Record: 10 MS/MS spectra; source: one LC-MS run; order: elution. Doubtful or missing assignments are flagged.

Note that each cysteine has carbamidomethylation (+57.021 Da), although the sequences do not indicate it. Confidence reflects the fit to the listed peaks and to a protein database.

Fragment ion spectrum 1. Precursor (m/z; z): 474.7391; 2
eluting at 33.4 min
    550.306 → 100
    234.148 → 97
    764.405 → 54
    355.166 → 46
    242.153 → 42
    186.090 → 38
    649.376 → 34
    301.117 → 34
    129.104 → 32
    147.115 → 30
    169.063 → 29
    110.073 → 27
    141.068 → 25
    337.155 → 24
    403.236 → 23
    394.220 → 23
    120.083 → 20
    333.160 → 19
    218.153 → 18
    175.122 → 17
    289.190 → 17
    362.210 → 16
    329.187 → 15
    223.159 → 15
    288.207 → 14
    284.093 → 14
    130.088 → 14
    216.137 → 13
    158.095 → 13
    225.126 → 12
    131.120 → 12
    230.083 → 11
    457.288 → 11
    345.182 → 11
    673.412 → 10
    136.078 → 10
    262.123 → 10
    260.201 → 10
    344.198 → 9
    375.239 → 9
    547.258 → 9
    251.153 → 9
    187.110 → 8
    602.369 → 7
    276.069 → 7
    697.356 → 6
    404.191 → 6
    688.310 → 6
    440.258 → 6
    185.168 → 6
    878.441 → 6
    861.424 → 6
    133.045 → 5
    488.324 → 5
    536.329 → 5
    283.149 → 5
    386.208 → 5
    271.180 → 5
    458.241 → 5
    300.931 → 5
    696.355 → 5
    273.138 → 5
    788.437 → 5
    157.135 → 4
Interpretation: CDANISIR - highly likely / CDANISLR - less likely
Elemental formula: C37H65N13O14S; Precursor error: +14.9 ppm
Peak identities, assuming the first: a1 (133.045) | y1-NH3 (158.095) | y1 (175.122) | y2-NH3 (271.180) | b2 (276.069) | y2 (288.207) | y3 (375.239) | y7-NH3²⁺ (386.208) | y4 (488.324) | y5 (602.369) | y6 (673.412) | y7 (788.437)

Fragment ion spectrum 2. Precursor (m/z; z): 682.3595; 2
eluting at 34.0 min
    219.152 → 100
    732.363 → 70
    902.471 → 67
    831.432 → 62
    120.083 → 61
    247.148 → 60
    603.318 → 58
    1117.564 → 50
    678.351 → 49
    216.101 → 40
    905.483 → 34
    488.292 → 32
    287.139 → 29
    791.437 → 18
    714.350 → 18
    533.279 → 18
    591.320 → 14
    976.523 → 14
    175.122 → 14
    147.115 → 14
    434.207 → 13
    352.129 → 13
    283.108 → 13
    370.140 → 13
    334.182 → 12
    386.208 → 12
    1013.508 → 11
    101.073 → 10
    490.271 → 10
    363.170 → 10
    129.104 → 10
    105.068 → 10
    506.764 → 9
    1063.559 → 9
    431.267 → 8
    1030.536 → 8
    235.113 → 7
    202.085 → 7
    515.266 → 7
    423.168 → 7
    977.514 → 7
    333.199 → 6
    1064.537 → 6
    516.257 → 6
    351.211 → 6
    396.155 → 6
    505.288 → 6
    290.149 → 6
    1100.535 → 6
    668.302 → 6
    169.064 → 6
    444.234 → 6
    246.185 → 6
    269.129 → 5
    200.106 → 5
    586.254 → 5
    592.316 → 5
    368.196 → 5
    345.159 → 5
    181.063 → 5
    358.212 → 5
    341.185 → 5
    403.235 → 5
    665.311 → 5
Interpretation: VFSQAVEN(+0.98)GGQVK - almost certain
Elemental formula: C59H94N16O21; Precursor error: +19.4 ppm; Protein match: Aspartate--tRNA ligase (aspS, A0A1D2K775)
Peak identities: Q immonium (101.073) | F immonium (120.083) | y1-H2O (129.104) | y1 (147.115) | internal QA (200.106) | internal SQ (216.101) | a2 (219.152) | internal FS (235.113) | y2 (246.185) | b2 (247.148) | internal SQA-H2O (269.129) | internal SQA (287.139) | b3 (334.182) | internal FSQ-H2O (345.159) | internal FSQ (363.170) | internal SQAV (386.208) | y4 (431.267) | internal FSQA (434.207) | b4-H2O (444.234) | y5 (488.292) | a5 (505.288) | y10-H2O²⁺ (506.764) | b5-H2O (515.266) | b5-NH3 (516.257) | b5 (533.279) | y6 (603.318) | y7-H2O (714.350) | y7 (732.363) | y8 (831.432) | y9 (902.471) | y10-NH3 (1013.508) | y10 (1030.536) | y11-NH3 (1100.535) | y11 (1117.564)

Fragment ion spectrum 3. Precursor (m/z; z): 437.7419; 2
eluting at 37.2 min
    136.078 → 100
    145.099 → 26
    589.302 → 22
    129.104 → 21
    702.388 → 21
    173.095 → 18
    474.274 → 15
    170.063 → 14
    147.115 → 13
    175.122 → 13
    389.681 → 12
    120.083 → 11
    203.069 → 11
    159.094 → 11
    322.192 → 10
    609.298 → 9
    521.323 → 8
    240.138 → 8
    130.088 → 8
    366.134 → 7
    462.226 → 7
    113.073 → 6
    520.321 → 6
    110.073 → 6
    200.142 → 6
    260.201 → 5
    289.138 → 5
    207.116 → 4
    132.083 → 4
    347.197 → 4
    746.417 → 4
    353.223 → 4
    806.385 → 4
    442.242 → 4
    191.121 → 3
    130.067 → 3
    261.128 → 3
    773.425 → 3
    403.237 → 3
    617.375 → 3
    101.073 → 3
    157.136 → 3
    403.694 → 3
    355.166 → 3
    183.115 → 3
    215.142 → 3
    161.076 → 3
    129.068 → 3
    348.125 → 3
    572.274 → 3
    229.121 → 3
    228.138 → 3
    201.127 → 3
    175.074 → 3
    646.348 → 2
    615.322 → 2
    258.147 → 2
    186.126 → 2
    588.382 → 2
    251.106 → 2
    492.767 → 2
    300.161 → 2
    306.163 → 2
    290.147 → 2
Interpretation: TALDAIDR - almost certain
Elemental formula: C36H63N11O14; Precursor error: +15.6 ppm; Protein match: ATP-dependent 6-phosphofructokinase (pfkA, A0A1D2KC71)
Peak identities: a2 (145.099) | b2 (173.095) | y1 (175.122) | y2 (290.147) | internal ALD (300.161) | y3 (403.237) | y4 (474.274) | y5-NH3 (572.274) | y5 (589.302) | y6 (702.388) | y7 (773.425)

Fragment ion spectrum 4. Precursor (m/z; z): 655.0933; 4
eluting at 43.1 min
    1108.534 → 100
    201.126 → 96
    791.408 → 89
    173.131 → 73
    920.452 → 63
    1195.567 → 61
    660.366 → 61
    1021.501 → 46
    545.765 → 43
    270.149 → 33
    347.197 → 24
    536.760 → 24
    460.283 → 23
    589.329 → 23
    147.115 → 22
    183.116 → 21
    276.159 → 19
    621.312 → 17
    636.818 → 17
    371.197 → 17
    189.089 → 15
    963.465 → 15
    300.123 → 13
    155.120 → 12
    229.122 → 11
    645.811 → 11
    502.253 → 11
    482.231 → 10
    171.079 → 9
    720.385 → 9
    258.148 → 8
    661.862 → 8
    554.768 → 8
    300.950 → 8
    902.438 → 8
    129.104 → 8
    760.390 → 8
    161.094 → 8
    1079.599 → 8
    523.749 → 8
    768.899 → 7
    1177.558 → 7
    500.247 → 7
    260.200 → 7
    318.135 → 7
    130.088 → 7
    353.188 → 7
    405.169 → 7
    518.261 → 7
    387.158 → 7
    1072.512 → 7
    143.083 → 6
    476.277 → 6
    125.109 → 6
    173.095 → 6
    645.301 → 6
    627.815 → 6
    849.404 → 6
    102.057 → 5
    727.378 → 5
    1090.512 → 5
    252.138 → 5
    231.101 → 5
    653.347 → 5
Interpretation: QAAIHAGIPHSAPAMTVNEVCGSGLK at M+1 - highly likely
Elemental formula: C111H182N34O35S2; Protein match: acetyl-CoA C-acetyltransferase (mevB, A0A1D2KQ86)
Peak identities: E immonium (102.057) | y1-H2O (129.104) | y1-NH3 (130.088) | y1 (147.115) | b5-H2O²⁺ (252.138) | y2 (260.200) | y9²⁺ (482.231) | y6 (621.312) | b14-NH3²⁺ (653.347) | b14²⁺ (661.862) | y7 (720.385) | b15²⁺ (727.378) | b16-H2O²⁺ (768.899) | y8 (849.404) | y9 (963.465) | y22-NH3²⁺ (1108.534)

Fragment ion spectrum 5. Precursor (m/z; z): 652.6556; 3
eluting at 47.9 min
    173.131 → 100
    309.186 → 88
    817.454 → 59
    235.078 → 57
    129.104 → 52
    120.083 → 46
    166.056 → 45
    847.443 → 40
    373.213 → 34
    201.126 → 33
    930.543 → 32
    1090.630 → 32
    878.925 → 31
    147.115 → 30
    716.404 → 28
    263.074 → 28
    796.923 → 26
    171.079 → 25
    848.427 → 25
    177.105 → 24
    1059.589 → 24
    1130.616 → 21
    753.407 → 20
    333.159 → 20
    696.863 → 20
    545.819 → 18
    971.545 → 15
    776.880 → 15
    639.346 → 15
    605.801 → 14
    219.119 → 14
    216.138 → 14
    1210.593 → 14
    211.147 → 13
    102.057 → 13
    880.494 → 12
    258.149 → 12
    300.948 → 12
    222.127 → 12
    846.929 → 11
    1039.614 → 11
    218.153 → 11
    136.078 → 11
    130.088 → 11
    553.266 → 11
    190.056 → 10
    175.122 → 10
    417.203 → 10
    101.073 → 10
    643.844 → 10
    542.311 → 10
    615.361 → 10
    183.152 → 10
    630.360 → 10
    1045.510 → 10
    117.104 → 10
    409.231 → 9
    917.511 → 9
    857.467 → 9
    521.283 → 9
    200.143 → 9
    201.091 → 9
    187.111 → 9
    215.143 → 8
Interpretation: N(+0.98)M(+15.99)TSLDFAEITTNKPEK - almost certain
Elemental formula: C83H134N20O32S; Precursor error: +13.1 ppm; Protein match: Large ribosomal subunit protein uL2 (rplB, A0A1D2JV97)
Peak identities: E immonium (102.057) | F immonium (120.083) | y1-H2O (129.104) | y1-NH3 (130.088) | y1 (147.115) | y3²⁺ (187.111) | a2 (235.078) | y2-H2O (258.149) | b2 (263.074) | y3 (373.213) | y7²⁺ (409.231) | internal TSLD (417.203) | y5 (615.361) | y11²⁺ (639.346) | y12²⁺ (696.863) | y6 (716.404) | y13²⁺ (753.407) | y14²⁺ (796.923) | y7 (817.454) | y15²⁺ (847.443) | y8 (930.543) | y9 (1059.589) | y10 (1130.616)

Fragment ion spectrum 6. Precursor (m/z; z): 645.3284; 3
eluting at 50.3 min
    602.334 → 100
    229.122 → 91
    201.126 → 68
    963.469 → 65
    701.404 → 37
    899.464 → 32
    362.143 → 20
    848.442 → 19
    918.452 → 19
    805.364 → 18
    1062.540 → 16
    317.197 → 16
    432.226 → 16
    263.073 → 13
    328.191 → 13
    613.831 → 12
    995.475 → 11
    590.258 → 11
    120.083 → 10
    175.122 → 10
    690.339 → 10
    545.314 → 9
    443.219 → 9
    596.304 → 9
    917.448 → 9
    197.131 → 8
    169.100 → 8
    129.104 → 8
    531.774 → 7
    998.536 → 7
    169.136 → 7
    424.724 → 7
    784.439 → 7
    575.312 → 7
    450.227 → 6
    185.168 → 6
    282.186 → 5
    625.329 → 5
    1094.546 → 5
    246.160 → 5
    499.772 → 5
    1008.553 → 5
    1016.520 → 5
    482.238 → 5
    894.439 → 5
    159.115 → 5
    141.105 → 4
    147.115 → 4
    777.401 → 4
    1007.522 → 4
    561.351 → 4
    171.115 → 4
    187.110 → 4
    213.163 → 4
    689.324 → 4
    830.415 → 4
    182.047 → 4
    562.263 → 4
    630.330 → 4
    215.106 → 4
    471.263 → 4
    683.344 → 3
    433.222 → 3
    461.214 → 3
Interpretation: VGDKAPDFSVLDN(+0.98)GLEEK - highly likely
Elemental formula: C84H132N20O32; Precursor error: +16.4 ppm; Protein match: Thiol peroxidase (tpx, A0A291KH58)
Peak identities: F immonium (120.083) | a2 (129.104) | y1 (147.115) | b9-H2O²⁺ (450.227) | b5 (471.263) | y5 (575.312) | b7 (683.344) | y6 (690.339) | y7 (805.364) | b8 (830.415) | b17²⁺ (894.439) | b9 (917.448) | y8 (918.452) | b10 (1016.520)

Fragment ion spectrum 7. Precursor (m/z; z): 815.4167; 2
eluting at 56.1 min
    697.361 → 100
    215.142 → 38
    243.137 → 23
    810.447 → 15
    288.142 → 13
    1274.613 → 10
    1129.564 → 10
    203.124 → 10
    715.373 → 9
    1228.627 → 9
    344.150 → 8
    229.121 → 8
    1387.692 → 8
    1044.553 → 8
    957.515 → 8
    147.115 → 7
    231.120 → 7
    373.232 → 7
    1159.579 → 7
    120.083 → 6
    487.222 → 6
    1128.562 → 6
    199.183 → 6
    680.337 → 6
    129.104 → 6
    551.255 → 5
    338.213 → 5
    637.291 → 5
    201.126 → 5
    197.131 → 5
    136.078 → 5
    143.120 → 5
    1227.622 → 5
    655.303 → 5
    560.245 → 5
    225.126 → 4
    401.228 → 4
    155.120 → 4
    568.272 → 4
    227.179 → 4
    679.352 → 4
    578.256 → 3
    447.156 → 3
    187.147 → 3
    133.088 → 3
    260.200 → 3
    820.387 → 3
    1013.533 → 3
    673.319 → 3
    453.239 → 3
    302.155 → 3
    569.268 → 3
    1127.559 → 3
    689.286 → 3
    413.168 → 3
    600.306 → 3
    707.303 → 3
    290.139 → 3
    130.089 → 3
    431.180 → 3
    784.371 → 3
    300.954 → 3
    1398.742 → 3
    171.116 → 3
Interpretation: EILDDSFIPID(-18.01)NEK - more likely than not / EILDDSFIPIDNE(-18.01)K - less likely
Protein match: L-lactate dehydrogenase (ldh, A0A291KJK3)
Peak identities, assuming the first: F immonium (120.083) | y1-H2O (129.104) | y1-NH3 (130.089) | y1 (147.115) | internal IL-CO (199.183) | internal LD-CO (201.126) | a2 (215.142) | b2-H2O (225.126) | internal IL (227.179) | internal LD (229.121) | b2 (243.137) | b3-H2O (338.213) | internal LDD (344.150) | internal LDDS (431.180) | b4-H2O (453.239) | y4 (487.222) | internal PID(-18.01)NE (551.255) | b5-H2O (568.272) | y5 (600.306) | b6-H2O (655.303) | b6 (673.319) | y6-H2O (679.352) | y6-NH3 (680.337) | y6 (697.361) | y7 (810.447) | b7 (820.387) | y8 (957.515) | y9 (1044.553) | y10 (1159.579) | y11 (1274.613) | y12 (1387.692)

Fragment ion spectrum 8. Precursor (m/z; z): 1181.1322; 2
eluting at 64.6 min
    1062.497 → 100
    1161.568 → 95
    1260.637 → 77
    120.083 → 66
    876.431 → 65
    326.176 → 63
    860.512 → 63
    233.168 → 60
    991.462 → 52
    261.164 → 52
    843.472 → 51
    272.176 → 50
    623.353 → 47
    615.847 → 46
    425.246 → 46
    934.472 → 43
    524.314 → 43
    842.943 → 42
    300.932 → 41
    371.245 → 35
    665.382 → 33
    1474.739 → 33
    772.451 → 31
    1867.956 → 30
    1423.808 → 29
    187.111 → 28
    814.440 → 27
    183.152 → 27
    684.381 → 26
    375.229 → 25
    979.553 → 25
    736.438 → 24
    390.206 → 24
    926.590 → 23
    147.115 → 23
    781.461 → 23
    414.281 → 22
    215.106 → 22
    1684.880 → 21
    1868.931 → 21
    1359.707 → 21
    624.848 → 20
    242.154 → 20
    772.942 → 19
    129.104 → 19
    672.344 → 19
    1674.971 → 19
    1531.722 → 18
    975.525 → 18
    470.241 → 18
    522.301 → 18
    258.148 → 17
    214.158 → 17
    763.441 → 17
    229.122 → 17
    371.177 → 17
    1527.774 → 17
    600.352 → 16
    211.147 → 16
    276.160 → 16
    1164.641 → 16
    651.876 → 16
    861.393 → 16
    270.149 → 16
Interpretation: GVKFLEPIDVVVADGFGEDVPR at M+3 - highly likely
Elemental formula: C108H168N26O33; Protein match: Phosphoglycerate kinase (pgk, A0A1D2KJJ8)
Peak identities: F immonium (120.083) | a2 (129.104) | y2 (272.176) | internal PID (326.176) | y3 (371.245) | internal FLE (390.206) | internal PIDV (425.246) | internal PIDVV (524.314) | y6 (672.344) | y16²⁺ (842.943) | y8 (876.431) | y9 (991.462) | y10 (1062.497) | y11 (1161.568) | y12 (1260.637) | y13 (1359.707) | y14 (1474.739) | y16 (1684.880)

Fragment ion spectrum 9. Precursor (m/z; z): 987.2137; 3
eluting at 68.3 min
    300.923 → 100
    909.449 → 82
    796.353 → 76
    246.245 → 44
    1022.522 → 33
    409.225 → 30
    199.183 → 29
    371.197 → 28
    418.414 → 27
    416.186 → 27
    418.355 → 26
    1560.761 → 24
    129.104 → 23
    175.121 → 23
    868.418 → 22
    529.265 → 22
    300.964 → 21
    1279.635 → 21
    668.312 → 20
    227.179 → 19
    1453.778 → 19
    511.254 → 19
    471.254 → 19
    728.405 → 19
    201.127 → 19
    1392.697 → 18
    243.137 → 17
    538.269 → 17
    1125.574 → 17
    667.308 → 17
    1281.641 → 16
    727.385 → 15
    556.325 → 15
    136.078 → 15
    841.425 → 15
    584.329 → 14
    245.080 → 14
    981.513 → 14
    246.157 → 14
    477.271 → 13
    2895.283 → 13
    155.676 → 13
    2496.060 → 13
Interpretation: LLDEIEGALLKEEIIEQLLEEEYAR at M+1 - highly likely
Elemental formula: C132H216N30O46; Protein match: ATP-dependent helicase/nuclease subunit A (addA, A0A291KE63)
Peak identities: Y immonium (136.078) | y1 (175.121) | a2 (199.183) | b2 (227.179) | internal EI (243.137) | internal DE (245.080) | y2 (246.157) | internal IEQ (371.197) | y3 (409.225) | b4 (471.254) | y4 (538.269) | b5 (584.329) | y5 (667.308) | y5 isotope (668.312) | b13²⁺ (727.385) | y6 (796.353) | b8 (841.425) | y7 (909.449) | y8 (1022.522) | y10 (1279.635) | y11 (1392.697) | b13 (1453.778)

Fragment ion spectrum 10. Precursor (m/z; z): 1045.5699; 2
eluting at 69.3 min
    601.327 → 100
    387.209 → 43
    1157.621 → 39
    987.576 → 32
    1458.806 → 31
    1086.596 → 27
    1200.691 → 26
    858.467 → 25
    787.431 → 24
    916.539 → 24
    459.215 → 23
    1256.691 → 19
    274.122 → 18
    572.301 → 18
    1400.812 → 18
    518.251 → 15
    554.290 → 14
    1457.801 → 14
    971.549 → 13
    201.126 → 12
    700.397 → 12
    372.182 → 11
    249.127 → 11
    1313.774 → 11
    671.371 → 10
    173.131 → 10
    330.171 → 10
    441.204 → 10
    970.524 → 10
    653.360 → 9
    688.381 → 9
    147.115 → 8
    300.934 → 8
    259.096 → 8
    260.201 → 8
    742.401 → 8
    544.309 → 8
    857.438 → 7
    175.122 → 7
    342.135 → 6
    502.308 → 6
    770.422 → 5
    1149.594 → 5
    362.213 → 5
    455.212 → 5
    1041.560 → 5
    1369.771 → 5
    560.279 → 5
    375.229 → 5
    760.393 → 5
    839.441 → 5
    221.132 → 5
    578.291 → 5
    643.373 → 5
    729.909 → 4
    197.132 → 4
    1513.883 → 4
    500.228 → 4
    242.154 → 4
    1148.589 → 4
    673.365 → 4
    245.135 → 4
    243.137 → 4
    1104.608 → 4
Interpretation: SWIMIPVIGQFQPAELMK at M+2 - more likely than not
Peak identities: y1 (147.115) | b2 (274.122) | b3 (387.209) | b4 (518.251) | y6 (688.381) | y10 (1148.589) | y10 isotope (1149.594) | y13 (1457.801) | y13 isotope (1458.806)

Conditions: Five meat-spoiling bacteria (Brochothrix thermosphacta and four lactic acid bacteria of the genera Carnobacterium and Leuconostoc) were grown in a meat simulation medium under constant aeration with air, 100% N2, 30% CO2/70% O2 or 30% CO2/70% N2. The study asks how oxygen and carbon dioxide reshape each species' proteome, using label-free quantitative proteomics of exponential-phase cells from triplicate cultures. The sample: material: bacterial cells; medium: meat simulation medium; time: exponential growth phase. Digestion of the proteins employed trypsin. Instrument = Q Exactive HF-X; fragmentation = HCD.